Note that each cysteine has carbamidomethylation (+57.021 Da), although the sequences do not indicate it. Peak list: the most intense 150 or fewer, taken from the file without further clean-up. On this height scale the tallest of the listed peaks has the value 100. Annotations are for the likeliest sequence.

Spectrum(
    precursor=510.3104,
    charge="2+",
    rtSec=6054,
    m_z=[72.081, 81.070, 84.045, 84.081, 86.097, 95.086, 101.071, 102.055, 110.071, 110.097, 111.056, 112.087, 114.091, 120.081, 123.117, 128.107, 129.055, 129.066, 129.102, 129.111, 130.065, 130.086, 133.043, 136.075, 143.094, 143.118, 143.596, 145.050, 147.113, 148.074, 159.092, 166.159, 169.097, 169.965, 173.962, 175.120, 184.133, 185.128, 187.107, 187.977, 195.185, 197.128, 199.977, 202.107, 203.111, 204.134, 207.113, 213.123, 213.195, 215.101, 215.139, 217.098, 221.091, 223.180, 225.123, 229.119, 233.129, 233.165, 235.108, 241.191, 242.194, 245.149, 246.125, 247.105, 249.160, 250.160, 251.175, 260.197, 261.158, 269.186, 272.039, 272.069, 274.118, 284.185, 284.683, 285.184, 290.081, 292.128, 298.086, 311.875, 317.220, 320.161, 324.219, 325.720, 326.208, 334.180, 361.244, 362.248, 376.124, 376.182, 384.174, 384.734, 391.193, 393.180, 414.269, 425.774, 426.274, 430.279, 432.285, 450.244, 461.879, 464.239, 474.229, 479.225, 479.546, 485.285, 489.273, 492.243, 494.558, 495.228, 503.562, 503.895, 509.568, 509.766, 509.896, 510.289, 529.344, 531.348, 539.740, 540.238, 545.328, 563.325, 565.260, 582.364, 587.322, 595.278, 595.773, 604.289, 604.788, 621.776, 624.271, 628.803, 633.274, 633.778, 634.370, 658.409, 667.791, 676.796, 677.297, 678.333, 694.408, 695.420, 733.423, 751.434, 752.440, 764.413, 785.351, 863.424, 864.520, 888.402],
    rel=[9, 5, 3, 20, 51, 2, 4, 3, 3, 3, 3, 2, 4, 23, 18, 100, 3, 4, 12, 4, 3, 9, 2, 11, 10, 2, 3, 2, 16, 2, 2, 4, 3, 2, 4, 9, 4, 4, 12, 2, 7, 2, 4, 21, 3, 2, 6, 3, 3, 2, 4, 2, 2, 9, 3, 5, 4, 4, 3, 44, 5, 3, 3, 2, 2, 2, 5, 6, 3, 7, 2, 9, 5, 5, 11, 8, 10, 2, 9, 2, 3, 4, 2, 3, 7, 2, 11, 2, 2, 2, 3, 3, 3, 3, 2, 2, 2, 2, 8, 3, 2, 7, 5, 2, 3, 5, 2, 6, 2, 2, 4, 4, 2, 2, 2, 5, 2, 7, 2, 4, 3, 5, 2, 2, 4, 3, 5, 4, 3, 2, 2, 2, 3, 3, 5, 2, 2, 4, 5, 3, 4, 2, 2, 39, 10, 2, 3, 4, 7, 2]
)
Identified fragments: y1 +K 147.113 | y2 +L 260.197 | y3 +T 361.244 | y4 +A 432.285 | y5 +V 531.348 | y6 +Y 694.408 | y7 +G 751.434 | y8 +L 864.520 | b2 +[Acetyl]-LL 269.186 | b3 +G 326.208 | b4 +Y 489.273 | y1-H2O 129.102 | y1-NH3 130.086 | y4-H2O 414.269 | y7-H2O 733.423 | b2-H2O 251.175 | a1 128.107 | a2 241.191 | int. TL-H2O 197.128 | int. TL 215.139 | int. GY 221.091 | int. GYV 320.161 | Imm-V 72.081 | Imm-K-NH3 84.081 | Imm-L/I 86.097 | Imm-Y 136.075 | a2 13C 242.194 | y3 13C 362.248 | y7 13C 752.440
Top hit: [Acetyl]-LLGYVATLK (85%)
Formula: C49H82N10O13 | Precursor mass error: -0.0 ppm | Share of listed intensity explained: 46% | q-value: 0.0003 | Organism: Mus musculus | Observed mass: 1018.606 Da | Order taken from the database: none

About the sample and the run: Origin (species): Mus musculus. Sample details: strain: C57BL/6; material: jejunum enterocytes. Protease used: trypsin. Acquired with HCD fragmentation.